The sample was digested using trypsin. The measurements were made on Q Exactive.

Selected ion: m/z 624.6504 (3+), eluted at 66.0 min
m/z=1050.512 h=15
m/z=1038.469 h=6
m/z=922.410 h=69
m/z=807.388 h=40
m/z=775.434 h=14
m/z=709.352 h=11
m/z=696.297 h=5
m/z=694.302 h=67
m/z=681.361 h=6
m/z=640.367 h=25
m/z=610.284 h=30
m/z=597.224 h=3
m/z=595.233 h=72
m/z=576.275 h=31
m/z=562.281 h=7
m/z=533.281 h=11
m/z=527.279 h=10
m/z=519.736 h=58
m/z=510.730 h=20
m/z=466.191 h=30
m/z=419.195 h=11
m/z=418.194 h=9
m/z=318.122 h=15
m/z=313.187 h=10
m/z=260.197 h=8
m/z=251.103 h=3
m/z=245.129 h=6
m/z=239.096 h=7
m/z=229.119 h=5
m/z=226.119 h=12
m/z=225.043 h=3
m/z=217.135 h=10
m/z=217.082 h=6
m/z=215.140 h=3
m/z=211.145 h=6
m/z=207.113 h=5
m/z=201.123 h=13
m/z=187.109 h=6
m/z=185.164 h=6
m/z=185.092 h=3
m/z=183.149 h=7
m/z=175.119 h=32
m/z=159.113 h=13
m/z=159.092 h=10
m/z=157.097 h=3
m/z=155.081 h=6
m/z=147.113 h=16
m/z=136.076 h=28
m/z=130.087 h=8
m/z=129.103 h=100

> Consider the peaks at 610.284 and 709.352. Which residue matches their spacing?
gap=99.068; residue=valine (V); residue mass=99.068

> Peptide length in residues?
16 residues.

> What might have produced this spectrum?
1. (-17.03)-QAPSKDVLKDLVEMC(+57.02)R, 99%

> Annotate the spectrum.
a2 = 155.081; int PS-28 = 157.097; y1 = 175.119; int PS = 185.092; int DL-28 = 201.123; int DL = 229.119; int PSK = 313.187; y2-17 = 318.122; y3 = 466.191; int PSKDV = 527.279; b10^2 = 533.281; y4 = 595.233; b6 = 610.284; int PSKDVL = 640.367; a7 = 681.361; y5 = 694.302; b7 = 709.352; y6 = 807.388; y7 = 922.410; y8 = 1050.512

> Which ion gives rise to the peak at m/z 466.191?
m/z 466.191 is assigned as y3, that is, the last 3 residues (MCR), charge 1+.

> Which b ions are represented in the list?
b6, b7 and b10.

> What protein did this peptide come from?
Vacuolar protein sorting-associated protein 35B (VPS35B, F4I0P8), residues 121 to 136; the same sequence is also encoded elsewhere (other genes: 3).

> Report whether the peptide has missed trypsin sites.
2 missed, following K5 and K9.